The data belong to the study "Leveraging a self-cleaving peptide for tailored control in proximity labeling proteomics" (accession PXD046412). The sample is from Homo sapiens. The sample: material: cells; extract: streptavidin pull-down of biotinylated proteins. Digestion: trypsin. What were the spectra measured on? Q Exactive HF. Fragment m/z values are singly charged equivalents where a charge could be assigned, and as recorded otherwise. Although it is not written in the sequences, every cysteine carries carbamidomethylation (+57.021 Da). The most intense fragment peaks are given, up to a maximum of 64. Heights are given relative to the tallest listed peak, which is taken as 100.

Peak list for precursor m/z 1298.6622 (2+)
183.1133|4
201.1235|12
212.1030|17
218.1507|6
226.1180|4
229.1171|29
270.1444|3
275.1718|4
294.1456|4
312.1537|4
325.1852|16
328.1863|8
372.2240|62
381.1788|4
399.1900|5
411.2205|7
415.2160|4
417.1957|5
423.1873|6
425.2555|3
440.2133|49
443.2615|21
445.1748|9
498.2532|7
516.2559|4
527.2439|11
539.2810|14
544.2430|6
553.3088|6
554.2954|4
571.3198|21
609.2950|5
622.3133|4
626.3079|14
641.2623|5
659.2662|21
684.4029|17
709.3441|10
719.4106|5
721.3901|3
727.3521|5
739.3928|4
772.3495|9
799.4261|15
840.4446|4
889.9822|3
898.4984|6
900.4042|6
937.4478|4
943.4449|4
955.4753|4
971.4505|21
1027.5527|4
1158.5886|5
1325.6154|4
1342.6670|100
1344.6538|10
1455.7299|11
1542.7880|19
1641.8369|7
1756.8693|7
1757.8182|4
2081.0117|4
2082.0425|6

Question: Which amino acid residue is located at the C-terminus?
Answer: The residue is lysine (K).

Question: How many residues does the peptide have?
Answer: Its length is 25 residues.

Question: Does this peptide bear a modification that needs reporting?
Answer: None to report.

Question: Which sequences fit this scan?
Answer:
1. VEVTSPNLDVSLPSMEVDIQAPGAK, 99%

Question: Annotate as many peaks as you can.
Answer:
- y13, 1342.6670
- y4, 372.2240
- internal PNLD, 440.2133
- b2, 229.1171
- y6, 571.3198
- y5, 443.2615
- internal PSMEVD, 659.2662
- y15, 1542.7880
- internal PN, 212.1030
- y7, 684.4029
- internal PNL, 325.1852
- y8, 799.4261
- internal PNLDV, 539.2810
- a2, 201.1235
- y14, 1455.7299
- b7-H2O, 709.3441
- internal PSME, 445.1748
- b3, 328.1863
- b5-H2O, 498.2532
- y17, 1756.8693
- y16, 1641.8369
- b4-H2O, 411.2205
- internal PSMEV, 544.2430
- y9, 898.4984
- y2, 218.1507
- internal EVTS, 417.1957
- b7, 727.3521
- y11, 1158.5886
- y6-NH3, 554.2954
- b8, 840.4446
- internal LDVS, 415.2160
- y10, 1027.5527
- b9, 955.4753
- y3, 275.1718
- y13-NH3, 1325.6154
- internal APG, 226.1180
- b9-H2O, 937.4478

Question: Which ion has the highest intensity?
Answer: The m/z 1342.6670 peak is y13, meaning the last 13 residues (PSMEVDIQAPGAK), charge 1+.

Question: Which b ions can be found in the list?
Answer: b2, b3, b7, b8 and b9.

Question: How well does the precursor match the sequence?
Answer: Theoretical m/z = 1298.6624, thus error = -0.1 ppm.